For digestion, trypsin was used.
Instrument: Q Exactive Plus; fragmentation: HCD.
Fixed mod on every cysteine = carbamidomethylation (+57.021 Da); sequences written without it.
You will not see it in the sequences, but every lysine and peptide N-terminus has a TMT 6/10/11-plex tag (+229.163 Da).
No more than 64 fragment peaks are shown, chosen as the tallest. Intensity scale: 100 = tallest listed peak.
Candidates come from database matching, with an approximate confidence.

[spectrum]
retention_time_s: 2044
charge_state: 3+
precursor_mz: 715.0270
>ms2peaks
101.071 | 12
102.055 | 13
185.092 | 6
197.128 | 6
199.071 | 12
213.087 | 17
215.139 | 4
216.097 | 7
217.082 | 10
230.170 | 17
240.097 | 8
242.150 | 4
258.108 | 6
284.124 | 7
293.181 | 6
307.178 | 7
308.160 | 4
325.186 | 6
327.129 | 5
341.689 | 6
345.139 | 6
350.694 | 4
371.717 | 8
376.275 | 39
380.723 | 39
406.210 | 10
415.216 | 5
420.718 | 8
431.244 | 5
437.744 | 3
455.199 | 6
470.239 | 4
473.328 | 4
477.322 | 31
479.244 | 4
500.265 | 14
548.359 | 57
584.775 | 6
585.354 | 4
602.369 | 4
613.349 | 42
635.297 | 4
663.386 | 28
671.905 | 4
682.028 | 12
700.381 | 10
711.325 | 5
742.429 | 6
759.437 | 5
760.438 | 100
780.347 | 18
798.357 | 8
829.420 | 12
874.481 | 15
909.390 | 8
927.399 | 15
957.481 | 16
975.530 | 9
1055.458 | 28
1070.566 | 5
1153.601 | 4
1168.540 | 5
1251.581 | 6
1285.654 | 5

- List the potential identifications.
  SNS[Phospho]LSEQLTNPDATK
Match confidence: 0.95

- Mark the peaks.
  760.438	y5
548.359	y3
613.349	b4-H3PO4
380.723	y5(2+)
376.275	y1
477.322	y2
1055.458	b7
663.386	y4
780.347	b5-H2O
213.087	int PD
230.170	whole tag
957.481	b7-H3PO4
874.481	y6
927.399	b6
500.265	b3-H3PO4
102.055	imm E
829.420	b6-H3PO4
101.071	imm Q
199.071	int SE-H2O
217.082	int SE
700.381	b5-H3PO4
975.530	y7
909.390	b6-H2O
240.097	int EQ-H2O
371.717	y5-H2O(2+)
798.357	b5
216.097	int TN
284.124	int PDA
258.108	int EQ
185.092	int PD-CO
197.128	int LT-H2O
345.139	int SEQ
742.429	y5-H2O
1251.581	b9-H2O
1285.654	b10-H3PO4
1070.566	b8-H3PO4
327.129	int NPD
711.325	b4
431.244	b2
1168.540	b8
215.139	int LT
242.150	int QL
437.744	y6(2+)

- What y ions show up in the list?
  y1, y2, y3, y4, y5, y6 and y7.